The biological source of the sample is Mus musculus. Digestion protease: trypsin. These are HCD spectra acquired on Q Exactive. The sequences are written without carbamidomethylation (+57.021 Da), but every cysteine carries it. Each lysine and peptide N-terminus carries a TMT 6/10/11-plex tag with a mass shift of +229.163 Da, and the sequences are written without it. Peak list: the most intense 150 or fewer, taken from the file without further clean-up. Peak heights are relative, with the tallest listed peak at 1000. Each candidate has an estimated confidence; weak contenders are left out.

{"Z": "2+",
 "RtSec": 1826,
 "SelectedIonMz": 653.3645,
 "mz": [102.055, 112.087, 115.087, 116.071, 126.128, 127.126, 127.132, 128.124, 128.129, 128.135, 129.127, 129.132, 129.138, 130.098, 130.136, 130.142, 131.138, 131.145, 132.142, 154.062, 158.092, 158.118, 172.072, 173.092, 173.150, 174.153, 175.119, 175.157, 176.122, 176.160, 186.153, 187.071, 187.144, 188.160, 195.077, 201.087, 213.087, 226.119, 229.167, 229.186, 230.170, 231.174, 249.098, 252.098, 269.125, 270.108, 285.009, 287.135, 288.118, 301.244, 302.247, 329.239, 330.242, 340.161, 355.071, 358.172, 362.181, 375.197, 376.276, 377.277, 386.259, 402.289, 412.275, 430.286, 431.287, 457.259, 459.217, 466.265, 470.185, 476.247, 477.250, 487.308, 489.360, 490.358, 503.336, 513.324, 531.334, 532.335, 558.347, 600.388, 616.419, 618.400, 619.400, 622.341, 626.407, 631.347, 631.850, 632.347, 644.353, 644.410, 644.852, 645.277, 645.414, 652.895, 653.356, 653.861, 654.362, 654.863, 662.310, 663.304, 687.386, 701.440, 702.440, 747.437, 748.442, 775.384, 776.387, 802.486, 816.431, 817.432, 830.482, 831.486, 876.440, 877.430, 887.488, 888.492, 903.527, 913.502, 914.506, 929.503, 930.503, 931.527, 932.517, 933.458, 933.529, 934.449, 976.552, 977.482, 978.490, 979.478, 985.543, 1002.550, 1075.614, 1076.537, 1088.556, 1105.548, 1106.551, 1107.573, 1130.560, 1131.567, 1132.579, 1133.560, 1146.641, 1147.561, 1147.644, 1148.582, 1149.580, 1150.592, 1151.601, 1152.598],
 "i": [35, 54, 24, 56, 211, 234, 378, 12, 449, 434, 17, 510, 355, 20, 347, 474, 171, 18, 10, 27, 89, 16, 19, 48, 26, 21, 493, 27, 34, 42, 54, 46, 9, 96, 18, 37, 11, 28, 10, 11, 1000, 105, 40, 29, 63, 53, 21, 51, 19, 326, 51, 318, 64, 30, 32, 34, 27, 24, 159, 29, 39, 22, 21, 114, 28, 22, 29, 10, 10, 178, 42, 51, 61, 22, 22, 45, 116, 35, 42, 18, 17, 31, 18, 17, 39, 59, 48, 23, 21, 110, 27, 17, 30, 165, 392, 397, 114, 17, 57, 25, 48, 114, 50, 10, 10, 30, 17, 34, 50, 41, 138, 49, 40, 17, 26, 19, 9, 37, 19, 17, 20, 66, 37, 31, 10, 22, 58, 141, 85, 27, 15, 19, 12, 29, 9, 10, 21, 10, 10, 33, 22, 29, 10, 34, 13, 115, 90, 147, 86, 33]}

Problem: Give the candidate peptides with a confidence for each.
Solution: VTTLGETAER
Probability correct: 99%
Alternative assignments: none found

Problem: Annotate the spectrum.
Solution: 102.055 E immonium; 112.087 R-NH3 immonium; 126.128 tag reporter; 127.126 tag reporter; 127.132 tag reporter; 128.124 tag reporter; 128.129 tag reporter; 128.135 tag reporter; 129.127 tag reporter; 129.132 tag reporter; 129.138 tag reporter; 130.136 tag reporter; 130.142 tag reporter; 131.138 tag reporter; 131.145 tag reporter; 132.142 tag reporter isotope; 158.092 y1-NH3+; 173.092 internal-TA; 175.119 y1+; 176.122 y1+ isotope; 187.071 internal-GE; 201.087 internal-AE; 230.170 intact tag; 231.174 intact tag isotope; 270.108 internal-GET-H2O; 287.135 y2-NH3+; 288.118 internal-GET; 301.244 a1+; 302.247 a1+ isotope; 329.239 b1+; 330.242 b1+ isotope; 358.172 y3-NH3+; 375.197 y3+; 402.289 a2+; 412.275 b2-H2O+; 430.286 b2+; 431.287 b2+ isotope; 459.217 y4-NH3+; 476.247 y4+; 477.250 y4+ isotope; 503.336 a3+; 513.324 b3-H2O+; 531.334 b3+; 532.335 b3+ isotope; 626.407 b4-H2O+; 644.353 parent-H2O++; 644.852 parent-NH3++; 662.310 y6+; 701.440 b5+; 702.440 b5+ isotope; 802.486 a6+; 830.482 b6+; 831.486 b6+ isotope; 876.440 y8+; 931.527 b7+; 977.482 y9+; 978.490 y9+ isotope
Likely also present: VTQEEIK (2+, m/z 652.90): 376.276 y1+; 489.360 y2+; 558.347 b3+; 618.400 y3+; 687.386 b4+; 816.431 b5+; 976.552 y6+